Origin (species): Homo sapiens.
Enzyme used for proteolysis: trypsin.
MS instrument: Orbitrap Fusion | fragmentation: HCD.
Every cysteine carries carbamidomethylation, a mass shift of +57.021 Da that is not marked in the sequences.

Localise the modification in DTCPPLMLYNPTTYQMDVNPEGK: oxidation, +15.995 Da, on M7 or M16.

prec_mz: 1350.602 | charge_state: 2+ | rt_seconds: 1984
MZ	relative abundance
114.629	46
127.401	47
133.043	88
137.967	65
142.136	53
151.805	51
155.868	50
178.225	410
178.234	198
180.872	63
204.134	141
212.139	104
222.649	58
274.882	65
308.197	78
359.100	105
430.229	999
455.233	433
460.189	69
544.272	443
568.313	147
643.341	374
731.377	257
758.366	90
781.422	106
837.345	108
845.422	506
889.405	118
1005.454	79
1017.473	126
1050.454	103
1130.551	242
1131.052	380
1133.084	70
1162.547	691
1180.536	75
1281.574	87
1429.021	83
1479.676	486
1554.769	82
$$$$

Judged by y8 at 889.405, y9 at 1017.473 and y13 at 1479.676, the fit is to M7 and not to M16. DTCPPLM[Oxidation]LYNPTTYQMDVNPEGK, with M7 as the site.

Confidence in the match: very strong
Labelled peaks: 133.043 = imm(C(cam)), 204.134 = y2, 308.197 = internal-PPL, 359.100 = b3-H2O, 430.229 = y4, 455.233 = internal-PPLM[Oxidation], 544.272 = y5, 568.313 = internal-PPLM[Oxidation]L, 643.341 = y6, 731.377 = internal-PPLM[Oxidation]LY, 758.366 = y7, 889.405 = y8, 1017.473 = y9, 1130.551 = y20-CH4SO++, 1131.052 = y20-CH4SO++ iso1, 1162.547 = y20++, 1180.536 = y10, 1281.574 = y11, 1479.676 = y13